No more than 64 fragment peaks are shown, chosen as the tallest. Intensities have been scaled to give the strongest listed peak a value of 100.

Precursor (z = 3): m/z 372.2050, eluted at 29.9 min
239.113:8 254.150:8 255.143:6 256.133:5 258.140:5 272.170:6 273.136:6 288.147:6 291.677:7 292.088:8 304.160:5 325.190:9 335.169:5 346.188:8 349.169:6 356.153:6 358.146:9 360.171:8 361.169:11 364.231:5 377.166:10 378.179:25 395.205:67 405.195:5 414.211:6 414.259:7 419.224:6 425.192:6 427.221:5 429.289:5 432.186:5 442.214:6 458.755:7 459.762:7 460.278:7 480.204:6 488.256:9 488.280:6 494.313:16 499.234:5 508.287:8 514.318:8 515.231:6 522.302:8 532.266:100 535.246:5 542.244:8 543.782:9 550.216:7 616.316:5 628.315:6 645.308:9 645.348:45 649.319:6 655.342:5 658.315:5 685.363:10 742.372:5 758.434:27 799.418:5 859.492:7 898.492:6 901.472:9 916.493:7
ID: TPGTLLHYGR
Est. probability: 0.99
Could also be: n/a
Modifications: none
Molecular formula: C50H79N15O14
Theoretical neutral mass: 1113.5931 Da
Error: +0.1 ppm
Explained intensity: 46%
Cleavages seen: 6 of 9
Source protein: Synaptojanin-1 (SYNJ1, O43426)
Residues: 842-851
Peptide ends: one end was not made by the enzyme
Peak identities: b3 = 256.133; y3-NH3 = 378.179; y3 = 395.205; y8 2+ = 458.755; y4-NH3 = 515.231; y4 = 532.266; y5-NH3 = 628.315; y5 = 645.348; y6 = 758.434; y7 = 859.492; y8-H2O = 898.492; y8 = 916.493

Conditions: The biological source of the sample is Homo sapiens. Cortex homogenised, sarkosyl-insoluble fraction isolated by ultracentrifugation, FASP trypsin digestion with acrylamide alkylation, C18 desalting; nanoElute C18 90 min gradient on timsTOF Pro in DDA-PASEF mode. Digested with trypsin. Acquired on timsTOF Pro.